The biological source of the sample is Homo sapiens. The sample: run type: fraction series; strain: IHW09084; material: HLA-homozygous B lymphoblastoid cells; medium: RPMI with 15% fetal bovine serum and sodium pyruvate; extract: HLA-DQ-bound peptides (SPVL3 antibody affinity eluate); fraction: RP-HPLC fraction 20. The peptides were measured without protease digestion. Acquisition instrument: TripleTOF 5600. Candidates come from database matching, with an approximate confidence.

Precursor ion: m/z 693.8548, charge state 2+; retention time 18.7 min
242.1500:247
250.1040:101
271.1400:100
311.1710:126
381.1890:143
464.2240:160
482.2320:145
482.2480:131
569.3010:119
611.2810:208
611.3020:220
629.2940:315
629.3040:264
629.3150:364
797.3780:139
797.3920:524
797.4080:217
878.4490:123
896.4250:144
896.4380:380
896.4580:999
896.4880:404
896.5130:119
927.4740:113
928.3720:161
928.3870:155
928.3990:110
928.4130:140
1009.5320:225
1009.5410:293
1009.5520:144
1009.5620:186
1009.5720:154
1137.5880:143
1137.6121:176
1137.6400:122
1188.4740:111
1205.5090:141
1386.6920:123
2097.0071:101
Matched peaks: 896.46 = b9, 797.39 = b8, 629.30 = b6, 611.30 = b6-H2O, 1137.61 = b11, 464.22 = b5-H2O, 482.23 = b5, 1009.55 = b10, 381.19 = b4, 878.45 = b9-H2O, 1386.69 = parent, 569.30 = b11^2+, 250.10 = y3
Rank 1: SGVHTFPAVLQSSG
Confidence in the match: very strong, 99%
Could also be: nothing close
Molecular formula: C61H95N17O20
Calculated mass: 1385.6939 Da
Precursor mass error: +0.8 ppm
Matched intensity: 39%
Cleavages seen: 7 of 13
Observed mass: 1385.695 Da